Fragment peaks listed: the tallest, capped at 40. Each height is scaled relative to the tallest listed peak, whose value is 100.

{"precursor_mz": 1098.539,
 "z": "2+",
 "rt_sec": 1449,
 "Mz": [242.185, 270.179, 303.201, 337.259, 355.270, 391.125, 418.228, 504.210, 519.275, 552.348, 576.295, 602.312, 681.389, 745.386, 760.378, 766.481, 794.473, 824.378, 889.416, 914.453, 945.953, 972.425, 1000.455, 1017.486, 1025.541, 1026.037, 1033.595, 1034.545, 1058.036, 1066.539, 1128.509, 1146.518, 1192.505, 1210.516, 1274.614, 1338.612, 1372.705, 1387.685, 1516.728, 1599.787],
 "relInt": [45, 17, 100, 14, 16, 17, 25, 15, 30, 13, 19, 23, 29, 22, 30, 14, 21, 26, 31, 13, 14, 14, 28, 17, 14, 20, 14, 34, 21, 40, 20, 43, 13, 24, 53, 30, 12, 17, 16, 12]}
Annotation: 303.20 [y3 +GVK]; 418.23 [y4 +D]; 519.28 [y5 +T]; 824.38 [y8 +GTM[+15.9949]]; 1210.52 [y11 +EQE]; 1338.61 [y12 +K]; 242.19 [b2 +LK]; 355.27 [b3 +L]; 745.39 [b6 +NM[+15.9949]E]; 1372.71 [b11]; 602.31 [y6-CH4SO]; 760.38 [y8-CH4SO]; 889.42 [y9-CH4SO]; 1017.49 [y10-CH4SO]; 1146.52 [y11-CH4SO]; 1192.51 [y11-H2O]; 1274.61 [y12-CH4SO]; 337.26 [b3-H2O]; 552.35 [b5-CH4SO]; 681.39 [b6-CH4SO]; 794.47 [b7-CH4SO]; 1066.54 [precursor-CH4SO 2+]; 391.13 [internal NM[+15.9949]E]; 504.21 [internal LNM[+15.9949]E]
Interpretation: LKLNM[+15.9949]EIKEQEGTM[+15.9949]TDGVK, 0.99
Mods: oxidation on M5 and oxidation on M14 | Molecular formula: C91H158N24O34S2 | Theoretical neutral mass: 2195.0814 Da | Share of listed intensity explained: 71% | Cleavages seen: 9 of 18 | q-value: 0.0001 | Protein: Copper-containing nitrite reductase (Fjoh_2418, A5FH74) | Residues: 64-82 | Precursor neutral mass: 2195.063 Da

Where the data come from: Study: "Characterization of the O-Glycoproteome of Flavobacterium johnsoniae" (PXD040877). organism=Flavobacterium johnsoniae UW101. Conditions of this sample: strain: UW101; material: soluble fraction; extract: SDS-PAGE gel bands, trypsin digest. Digestion: trypsin. Instrument used: Orbitrap Fusion Lumos.